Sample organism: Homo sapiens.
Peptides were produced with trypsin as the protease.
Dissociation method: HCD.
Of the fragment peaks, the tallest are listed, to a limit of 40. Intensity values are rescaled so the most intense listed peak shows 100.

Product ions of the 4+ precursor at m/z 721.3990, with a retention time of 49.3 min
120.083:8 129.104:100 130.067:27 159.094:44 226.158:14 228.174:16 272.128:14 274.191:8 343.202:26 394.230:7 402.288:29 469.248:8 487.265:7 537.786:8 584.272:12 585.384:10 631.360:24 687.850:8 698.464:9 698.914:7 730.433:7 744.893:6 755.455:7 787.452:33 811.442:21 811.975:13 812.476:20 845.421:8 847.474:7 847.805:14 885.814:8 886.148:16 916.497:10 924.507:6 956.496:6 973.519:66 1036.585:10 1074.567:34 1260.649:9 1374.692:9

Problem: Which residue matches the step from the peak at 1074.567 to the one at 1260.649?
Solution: The match is tryptophan (W): gap 186.082, residue mass 186.079.

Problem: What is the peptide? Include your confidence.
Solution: VKDPNSGLPKFVLINWTGEGVNDVRK
Probability correct: 99%

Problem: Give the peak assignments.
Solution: 129.104 = y1-H2O | 973.519 = y9 | 159.094 = imm(W) | 1074.567 = y10 | 787.452 = y7 | 402.288 = y3 | 343.202 = b3 | 631.360 = y5 | 811.442 = b8 | 812.476 = b15^2 M+1 | 228.174 = b2 | 886.148 = y24^3 M+1 | 226.158 = internal PK | 847.805 = y23^3 M+1 | 811.975 = b15^2 | 1036.585 = b10 | 916.497 = y8 | 585.384 = internal PKFVL | 698.464 = internal PKFVLI | 1374.692 = y12 | 1260.649 = y11 | 120.083 = imm(F) | 537.786 = y10^2 | 469.248 = internal PNSGL | 687.850 = y12^2 | 885.814 = y24^3 | 487.265 = y9^2 | 730.433 = y6 | 394.230 = y7^2 | 847.474 = y23^3 | 956.496 = y9-NH3

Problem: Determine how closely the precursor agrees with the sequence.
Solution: The m/z calculates to 721.3935, so the error is +7.6 ppm.